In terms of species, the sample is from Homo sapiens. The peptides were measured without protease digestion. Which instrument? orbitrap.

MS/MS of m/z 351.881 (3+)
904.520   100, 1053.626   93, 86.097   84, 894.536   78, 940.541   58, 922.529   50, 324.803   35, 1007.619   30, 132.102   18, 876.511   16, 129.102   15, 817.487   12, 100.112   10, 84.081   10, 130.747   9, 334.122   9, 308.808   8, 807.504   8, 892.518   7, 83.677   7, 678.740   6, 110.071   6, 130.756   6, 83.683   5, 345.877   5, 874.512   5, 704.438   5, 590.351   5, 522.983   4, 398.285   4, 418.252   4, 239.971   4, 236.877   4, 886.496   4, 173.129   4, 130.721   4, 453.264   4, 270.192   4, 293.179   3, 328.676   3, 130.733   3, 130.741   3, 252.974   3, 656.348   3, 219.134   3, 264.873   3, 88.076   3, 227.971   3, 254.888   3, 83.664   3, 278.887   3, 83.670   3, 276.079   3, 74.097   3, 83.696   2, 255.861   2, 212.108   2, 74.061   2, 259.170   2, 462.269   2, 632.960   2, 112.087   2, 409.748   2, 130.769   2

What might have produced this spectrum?
1) RLKHRGSSL, probability 98%

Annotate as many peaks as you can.
y1 132.10, y2 219.13, y6 656.35, y6++ 328.68, b2 270.19, b3 398.29, b7++ 418.25, b8 922.53, b4-H2O++ 259.17, b7-H2O 817.49, b8-H2O 904.52, a8 894.54, precursor-H2O+++ 345.88, precursor 1053.63, imm. K-NH3 84.08, imm. L/I 86.10, imm. H 110.07, imm. R-NH3 112.09

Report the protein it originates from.
Extracellular sulfatase Sulf-2 (SULF2, Q8IWU5), residues 674 to 682.

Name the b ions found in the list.
b2, b3, b7 and b8.

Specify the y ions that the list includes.
y1, y2 and y6.